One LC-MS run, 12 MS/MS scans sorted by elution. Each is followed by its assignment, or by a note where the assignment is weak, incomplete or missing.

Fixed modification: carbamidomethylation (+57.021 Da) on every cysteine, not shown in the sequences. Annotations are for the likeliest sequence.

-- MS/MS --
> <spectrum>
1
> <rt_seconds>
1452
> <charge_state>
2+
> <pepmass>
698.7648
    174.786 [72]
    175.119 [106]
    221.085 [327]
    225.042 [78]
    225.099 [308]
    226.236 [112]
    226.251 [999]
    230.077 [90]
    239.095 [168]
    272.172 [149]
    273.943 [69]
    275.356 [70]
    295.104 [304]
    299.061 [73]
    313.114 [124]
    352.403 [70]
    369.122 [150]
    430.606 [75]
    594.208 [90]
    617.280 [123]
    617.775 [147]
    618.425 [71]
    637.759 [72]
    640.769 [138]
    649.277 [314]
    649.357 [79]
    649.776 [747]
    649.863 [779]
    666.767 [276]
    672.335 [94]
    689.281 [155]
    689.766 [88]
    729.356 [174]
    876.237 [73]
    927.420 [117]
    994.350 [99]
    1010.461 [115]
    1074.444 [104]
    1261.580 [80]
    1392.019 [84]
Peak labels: 175.12: y(1), 225.10: b(2), 649.78: p-H3PO4^2, 666.77: p-CH4SO^2, 672.34: y(6), 689.77: p-H2O^2, 729.36: y(7), 927.42: y(9)-H3PO4, 1074.44: y(10)-H3PO4
Candidate peptides: {"SHM(ox)S(ph)EGPDDLGR": "probable, 90%"}
Molecular formula: C51H82N17O25PS
Precursor mass error: +1.7 ppm
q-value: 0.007

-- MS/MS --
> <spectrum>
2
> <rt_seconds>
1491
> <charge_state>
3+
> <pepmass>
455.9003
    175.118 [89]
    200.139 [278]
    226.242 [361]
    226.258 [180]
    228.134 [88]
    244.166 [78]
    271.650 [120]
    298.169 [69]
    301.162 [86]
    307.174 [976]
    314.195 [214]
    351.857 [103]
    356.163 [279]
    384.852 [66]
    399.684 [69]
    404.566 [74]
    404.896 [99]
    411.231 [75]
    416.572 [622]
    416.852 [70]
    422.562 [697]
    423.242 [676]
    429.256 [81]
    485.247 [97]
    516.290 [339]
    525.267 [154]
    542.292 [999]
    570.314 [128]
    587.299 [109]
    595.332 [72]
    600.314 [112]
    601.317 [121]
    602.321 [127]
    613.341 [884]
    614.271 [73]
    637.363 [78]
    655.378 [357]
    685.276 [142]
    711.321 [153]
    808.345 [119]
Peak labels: 271.65: b(5)^2, 307.17: y(6)-H3PO4^2, 356.16: y(6)^2, 411.23: b(8)-H2O^2, 423.24: p-H3PO4^3, 429.26: y(4)-H3PO4, 516.29: y(5)-H3PO4, 525.27: b(5)-NH3, 542.29: b(5), 570.31: y(11)-H3PO4^2, 613.34: y(6)-H3PO4, 614.27: y(5), 637.36: b(6)-H2O, 655.38: b(6), 711.32: y(6)
Candidate peptides: {"KGIQDIPSGS(ph)RK": "favoured, 70%", "KGIQDIPS(ph)GSRK": "outside chance, 15%"}
The doubt is over which residue is modified.

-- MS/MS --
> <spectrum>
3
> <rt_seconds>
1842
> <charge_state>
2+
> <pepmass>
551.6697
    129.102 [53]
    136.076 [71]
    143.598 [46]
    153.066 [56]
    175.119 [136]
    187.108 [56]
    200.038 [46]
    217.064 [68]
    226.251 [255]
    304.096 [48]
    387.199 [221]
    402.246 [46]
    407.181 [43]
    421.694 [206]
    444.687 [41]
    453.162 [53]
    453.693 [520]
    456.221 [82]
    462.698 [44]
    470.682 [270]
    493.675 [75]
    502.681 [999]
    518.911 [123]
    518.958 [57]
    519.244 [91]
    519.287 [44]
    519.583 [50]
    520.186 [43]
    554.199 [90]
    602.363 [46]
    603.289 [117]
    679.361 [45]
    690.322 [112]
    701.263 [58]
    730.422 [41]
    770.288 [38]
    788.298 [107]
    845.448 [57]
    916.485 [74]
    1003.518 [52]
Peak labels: 175.12: y(1), 217.06: b(2)-H3PO4, 304.10: b(3)-H3PO4, 387.20: y(3), 456.22: y(4)-H3PO4, 502.68: p-H3PO4^2, 554.20: y(4), 603.29: y(5)-H3PO4, 690.32: y(6)-H3PO4, 701.26: y(5), 770.29: y(6)-H2O, 788.30: y(6)
Candidate peptides: {"S(ph)M(ox)SFS(ph)PDR": "secure, 99%"}
Molecular formula: C38H61N11O21P2S
Precursor mass error: +0.8 ppm
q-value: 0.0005
Further peaks fit a co-eluting peptide: VSADQTVINR [z=2] - 187.11: b(2), 402.25: y(3), 602.36: y(5), 730.42: y(6), 845.45: y(7), 916.49: y(8), 1003.52: y(9)

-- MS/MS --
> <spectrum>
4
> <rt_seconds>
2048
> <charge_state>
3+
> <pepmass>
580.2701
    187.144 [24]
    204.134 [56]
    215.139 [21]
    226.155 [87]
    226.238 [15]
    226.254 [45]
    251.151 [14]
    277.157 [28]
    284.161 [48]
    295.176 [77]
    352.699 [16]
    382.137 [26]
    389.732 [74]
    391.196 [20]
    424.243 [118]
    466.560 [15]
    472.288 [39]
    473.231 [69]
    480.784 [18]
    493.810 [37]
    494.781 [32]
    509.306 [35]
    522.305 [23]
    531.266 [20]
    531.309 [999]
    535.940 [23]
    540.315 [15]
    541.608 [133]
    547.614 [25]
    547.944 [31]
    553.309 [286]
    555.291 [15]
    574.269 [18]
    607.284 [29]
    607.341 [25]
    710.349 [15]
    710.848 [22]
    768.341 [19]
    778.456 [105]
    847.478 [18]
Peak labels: 204.13: y(2), 226.16: b(2), 352.70: b(6)^2, 391.20: y(7)^2, 547.61: p-H3PO4^3, 547.94: p-H3PO4^3+i, 555.29: y(5), 574.27: p-H2O^3, 607.34: b(5), 768.34: b(13)^2
Candidate peptides: {"KPHLMPSS(ph)PEHVDGK": "favoured, 65%", "KPHLMPS(ph)SPEHVDGK": "outside chance, 25%"}
The doubt is over which residue is modified.

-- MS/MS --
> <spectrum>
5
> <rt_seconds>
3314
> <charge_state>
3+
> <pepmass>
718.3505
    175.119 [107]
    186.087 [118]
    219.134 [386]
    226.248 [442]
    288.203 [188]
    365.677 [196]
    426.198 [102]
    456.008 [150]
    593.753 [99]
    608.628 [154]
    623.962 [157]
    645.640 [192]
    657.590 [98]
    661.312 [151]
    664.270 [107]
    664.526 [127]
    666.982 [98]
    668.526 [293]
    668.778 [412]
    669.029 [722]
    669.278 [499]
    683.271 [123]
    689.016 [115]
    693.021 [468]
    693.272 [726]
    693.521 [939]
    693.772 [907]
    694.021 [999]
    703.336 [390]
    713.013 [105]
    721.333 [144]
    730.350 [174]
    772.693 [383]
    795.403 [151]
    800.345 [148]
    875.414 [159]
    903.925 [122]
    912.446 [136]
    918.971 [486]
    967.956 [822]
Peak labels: 219.13: y(2), 683.27: b(7), 795.40: b(16)^2, 875.41: b(17)^2, 903.93: b(18)^2, 918.97: b(19)-H3PO4^2, 967.96: b(19)^2
Candidate peptides: {"VGSS(ph)SGKPTKPVVVADCGQLS": "outside chance, 30%", "VGS(ph)SSGKPTKPVVVADCGQLS": "outside chance, 25%", "VGSSS(ph)GKPTKPVVVADCGQLS": "outside chance, 25%"}
The doubt is over which residue is modified.

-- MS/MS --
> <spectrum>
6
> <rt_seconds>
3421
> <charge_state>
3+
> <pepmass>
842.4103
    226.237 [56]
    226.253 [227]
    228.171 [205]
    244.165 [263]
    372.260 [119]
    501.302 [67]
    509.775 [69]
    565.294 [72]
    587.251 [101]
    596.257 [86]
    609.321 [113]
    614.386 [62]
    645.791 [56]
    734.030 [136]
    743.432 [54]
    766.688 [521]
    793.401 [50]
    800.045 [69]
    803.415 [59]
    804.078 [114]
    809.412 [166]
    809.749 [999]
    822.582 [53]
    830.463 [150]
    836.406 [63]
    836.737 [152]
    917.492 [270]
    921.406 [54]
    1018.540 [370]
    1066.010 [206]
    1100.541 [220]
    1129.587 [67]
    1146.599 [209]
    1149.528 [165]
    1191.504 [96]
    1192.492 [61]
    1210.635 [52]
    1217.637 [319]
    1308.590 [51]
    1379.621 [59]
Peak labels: 228.17: b(2), 244.17: y(2), 372.26: y(3), 501.30: y(4), 509.78: y(9)^2, 565.29: y(10)-NH3^2, 596.26: b(11)-H2O^2, 609.32: y(11)^2, 614.39: y(5), 645.79: b(12)-H2O^2, 743.43: y(6), 766.69: y(21)^3, 809.75: p-H3PO4^3, 830.46: y(7), 836.41: p-H2O^3, 836.74: p-NH3^3, 917.49: y(8), 921.41: b(8), 1018.54: y(9), 1100.54: y(21)-H3PO4^2, 1146.60: y(10), 1149.53: y(21)^2, 1191.50: b(11)-H2O, 1192.49: b(11)-NH3, 1217.64: y(11), 1308.59: b(12), 1379.62: b(13)
Candidate peptides: {"KVPSS(ph)NLDNSSVAQTSSELEKPK": "uncertain, 60%", "KVPS(ph)SNLDNSSVAQTSSELEKPK": "outside chance, 35%"}
The doubt is over which residue is modified.

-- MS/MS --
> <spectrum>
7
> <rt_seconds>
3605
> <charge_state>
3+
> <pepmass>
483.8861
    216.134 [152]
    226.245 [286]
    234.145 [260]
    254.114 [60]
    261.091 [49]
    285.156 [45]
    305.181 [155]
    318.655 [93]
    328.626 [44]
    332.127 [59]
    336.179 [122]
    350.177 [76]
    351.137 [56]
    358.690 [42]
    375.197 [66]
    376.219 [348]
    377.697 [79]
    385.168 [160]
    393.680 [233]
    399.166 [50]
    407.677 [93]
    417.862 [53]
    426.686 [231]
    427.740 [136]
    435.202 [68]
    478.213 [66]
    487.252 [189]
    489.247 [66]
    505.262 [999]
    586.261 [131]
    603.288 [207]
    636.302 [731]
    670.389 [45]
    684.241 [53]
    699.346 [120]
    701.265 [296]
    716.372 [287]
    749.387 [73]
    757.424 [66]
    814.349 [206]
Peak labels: 216.13: b(2), 234.15: y(2), 261.09: int(ME), 285.16: b(3)-H3PO4, 305.18: y(3), 318.66: y(6)^2, 332.13: int(MEA), 351.14: b(6)^2, 358.69: b(7)-H3PO4^2, 375.20: y(7)^2, 376.22: y(4), 399.17: b(7)-NH3^2, 407.68: b(7)^2, 478.21: p-NH3^3, 487.25: y(5)-H2O, 489.25: b(5)-H3PO4, 505.26: y(5), 603.29: b(6)-H3PO4, 636.30: y(6), 684.24: b(6)-NH3, 701.27: b(6), 716.37: b(7)-H3PO4, 749.39: y(7), 814.35: b(7)
Candidate peptides: {"SKS(ph)FGNLMEAASK": "favoured, 75%", "S(ph)KSFGNLMEAASK": "outside chance, 25%"}
The doubt is over which residue is modified.

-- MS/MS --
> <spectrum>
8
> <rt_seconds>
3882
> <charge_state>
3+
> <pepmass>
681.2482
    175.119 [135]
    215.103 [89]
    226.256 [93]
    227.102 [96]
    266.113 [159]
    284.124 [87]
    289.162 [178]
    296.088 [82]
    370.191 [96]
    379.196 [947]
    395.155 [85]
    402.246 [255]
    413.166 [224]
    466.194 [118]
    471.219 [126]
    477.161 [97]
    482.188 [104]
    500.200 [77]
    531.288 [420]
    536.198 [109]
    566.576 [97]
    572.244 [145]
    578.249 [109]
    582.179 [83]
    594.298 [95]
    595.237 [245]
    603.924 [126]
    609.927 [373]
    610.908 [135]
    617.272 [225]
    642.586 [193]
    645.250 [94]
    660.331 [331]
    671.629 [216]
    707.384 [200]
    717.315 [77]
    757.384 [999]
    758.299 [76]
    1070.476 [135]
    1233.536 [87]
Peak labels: 175.12: y(1), 215.10: b(2), 227.10: int(PE), 284.12: b(3)-H3PO4, 289.16: y(2), 370.19: y(6)-H2O^2, 379.20: y(6)^2, 402.25: y(3), 413.17: b(4)-H3PO4, 471.22: y(8)-H3PO4^2, 531.29: y(4), 582.18: b(5), 617.27: y(10)-H3PO4^2, 660.33: y(5), 717.32: y(12)-H3PO4^2, 757.38: y(6), 1070.48: y(9)-H3PO4, 1233.54: y(10)-H3PO4
Candidate peptides: {"(ac)-ATS(ph)EAEYES(ph)DPEELNR": "probable, 95%"}
Molecular formula: C77H118N20O41P2
Precursor mass error: -0.5 ppm
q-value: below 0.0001

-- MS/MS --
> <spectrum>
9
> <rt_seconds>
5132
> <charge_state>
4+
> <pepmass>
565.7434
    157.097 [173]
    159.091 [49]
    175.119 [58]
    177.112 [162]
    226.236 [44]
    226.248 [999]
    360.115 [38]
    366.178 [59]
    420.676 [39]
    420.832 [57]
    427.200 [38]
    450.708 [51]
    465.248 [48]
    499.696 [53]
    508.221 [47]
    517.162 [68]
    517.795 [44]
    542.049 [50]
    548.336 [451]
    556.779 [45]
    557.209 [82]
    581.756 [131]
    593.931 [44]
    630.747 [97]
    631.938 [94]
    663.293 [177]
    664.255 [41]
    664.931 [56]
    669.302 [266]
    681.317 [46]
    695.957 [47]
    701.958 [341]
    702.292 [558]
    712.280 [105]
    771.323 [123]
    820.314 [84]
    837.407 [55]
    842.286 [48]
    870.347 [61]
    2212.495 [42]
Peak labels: 157.10: b(2), 175.12: y(1), 366.18: int(LDH), 420.83: y(10)^3, 450.71: y(8)-H3PO4^2, 465.25: int(VLDH), 499.70: y(8)^2, 508.22: y(9)-H3PO4^2, 557.21: y(9)^2, 581.76: y(10)-H3PO4^2, 630.75: y(10)^2, 663.29: y(11)-H3PO4^2, 664.26: y(16)^3, 695.96: b(18)^3, 701.96: y(17)^3, 702.29: y(17)^3+i, 712.28: y(11)^2, 771.32: y(13)-H3PO4^2, 820.31: y(13)^2, 837.41: b(8)
Candidate peptides: {"GVLDHVSEYFDCSHGS(ph)SKR": "outside chance, 30%", "GVLDHVSEYFDCSHGSS(ph)KR": "outside chance, 30%", "GVLDHVSEYFDCS(ph)HGSSKR": "outside chance, 25%"}
The doubt is over which residue is modified.

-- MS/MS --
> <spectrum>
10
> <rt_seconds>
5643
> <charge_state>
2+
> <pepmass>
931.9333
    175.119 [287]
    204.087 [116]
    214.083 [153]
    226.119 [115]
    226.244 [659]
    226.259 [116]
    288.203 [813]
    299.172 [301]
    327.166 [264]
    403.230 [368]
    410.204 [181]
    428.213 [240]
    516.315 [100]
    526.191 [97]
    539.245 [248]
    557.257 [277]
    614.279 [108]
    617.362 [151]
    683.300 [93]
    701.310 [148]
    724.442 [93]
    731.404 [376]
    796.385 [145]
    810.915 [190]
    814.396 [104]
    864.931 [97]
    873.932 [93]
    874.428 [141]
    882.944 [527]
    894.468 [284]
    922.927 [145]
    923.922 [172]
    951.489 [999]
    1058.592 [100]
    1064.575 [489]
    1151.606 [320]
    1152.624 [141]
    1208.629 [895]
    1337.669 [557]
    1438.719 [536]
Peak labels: 175.12: y(1), 214.08: b(3)-H3PO4, 288.20: y(2), 327.17: b(4)-H3PO4, 403.23: y(3), 428.21: b(5)-H3PO4, 516.32: y(4), 526.19: b(5), 557.26: b(6)-H3PO4, 614.28: b(7)-H3PO4, 617.36: y(5), 701.31: b(8)-H3PO4, 731.40: y(6), 810.92: y(15)-H3PO4^2, 814.40: b(9)-H3PO4, 882.94: p-H3PO4^2, 894.47: y(7), 922.93: p-H2O^2, 951.49: y(8), 1064.58: y(9), 1151.61: y(10), 1208.63: y(11), 1337.67: y(12), 1438.72: y(13)
Candidate peptides: {"SGS(ph)LTEGSLGYNTIDLR": "probable, 85%", "S(ph)GSLTEGSLGYNTIDLR": "outside chance, 10%"}
The doubt is over which residue is modified.
Molecular formula: C75H124N21O32P
Precursor mass error: +3.3 ppm

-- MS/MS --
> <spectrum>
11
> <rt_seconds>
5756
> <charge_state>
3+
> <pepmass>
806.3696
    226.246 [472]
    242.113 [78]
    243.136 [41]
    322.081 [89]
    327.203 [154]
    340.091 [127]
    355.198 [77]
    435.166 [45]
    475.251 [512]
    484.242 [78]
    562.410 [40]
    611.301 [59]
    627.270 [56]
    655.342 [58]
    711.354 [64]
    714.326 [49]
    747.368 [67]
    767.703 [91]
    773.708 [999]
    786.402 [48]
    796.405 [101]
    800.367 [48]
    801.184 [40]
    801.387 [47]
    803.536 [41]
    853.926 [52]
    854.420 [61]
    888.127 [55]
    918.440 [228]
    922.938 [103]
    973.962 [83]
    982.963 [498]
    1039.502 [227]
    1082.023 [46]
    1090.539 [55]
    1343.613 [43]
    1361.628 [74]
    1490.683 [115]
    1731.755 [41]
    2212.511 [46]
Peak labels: 242.11: b(3)-H3PO4, 243.14: int(IE), 322.08: b(3)-H2O, 340.09: b(3), 355.20: b(4)-H3PO4, 435.17: b(4)-H2O, 475.25: y(5), 484.24: b(5)-H3PO4, 611.30: y(12)^2, 711.35: y(14)^2, 773.71: p-H3PO4^3, 796.41: y(16)^2, 800.37: p-H2O^3, 853.93: y(17)^2, 854.42: y(17)^2+i, 918.44: y(18)^2, 922.94: b(18)-H3PO4^2, 973.96: y(19)-H2O^2, 982.96: y(19)^2, 1039.50: y(20)^2
Candidate peptides: {"S(ph)ATIEEDVASISGRPFSDPGSSK": "probable, 85%"}
Molecular formula: C98H158N27O42P
Precursor mass error: +3.1 ppm
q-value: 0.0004

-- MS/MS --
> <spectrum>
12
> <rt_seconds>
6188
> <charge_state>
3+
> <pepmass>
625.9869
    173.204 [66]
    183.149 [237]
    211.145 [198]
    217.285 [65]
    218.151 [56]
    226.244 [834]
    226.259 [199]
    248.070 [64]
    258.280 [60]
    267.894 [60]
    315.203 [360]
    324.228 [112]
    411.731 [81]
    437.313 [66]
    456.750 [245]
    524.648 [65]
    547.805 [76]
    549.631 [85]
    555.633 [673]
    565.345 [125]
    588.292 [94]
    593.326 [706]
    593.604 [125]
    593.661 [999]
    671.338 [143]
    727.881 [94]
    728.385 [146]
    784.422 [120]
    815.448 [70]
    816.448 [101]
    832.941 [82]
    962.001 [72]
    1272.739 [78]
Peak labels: 183.15: a(2), 211.15: b(2), 218.15: y(2), 248.07: int(SC), 315.20: y(3), 324.23: b(3), 437.31: b(4), 456.75: y(8)^2, 547.81: y(10)-H3PO4^2, 565.35: y(5), 588.29: y(15)^3, 593.33: p-H3PO4^3, 593.66: p-H3PO4^3+i, 671.34: y(12)-H3PO4^2, 727.88: y(13)-H3PO4^2, 728.39: y(13)-H3PO4^2+i, 784.42: y(14)-H3PO4^2, 815.45: y(7), 816.45: b(15)-H3PO4^2, 832.94: y(15)-H3PO4^2
Candidate peptides: {"LPLLSCLS(ph)PSYIHPAK": "secure, 98%"}
Molecular formula: C83H135N20O25PS
Precursor mass error: +1.2 ppm

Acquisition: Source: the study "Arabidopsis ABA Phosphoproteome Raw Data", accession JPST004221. The biological source of the sample is Arabidopsis thaliana. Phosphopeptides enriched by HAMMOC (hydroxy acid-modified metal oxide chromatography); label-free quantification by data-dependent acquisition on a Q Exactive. Experimental condition: strain: Col-0; genotype: wild type; material: root; treatment: abscisic acid (ABA); dose: 50 µM; time: 0 min; extract: phosphopeptide enrichment (HAMMOC). The digesting enzyme was trypsin. Instrument used: Q Exactive. Fragmentation used: HCD.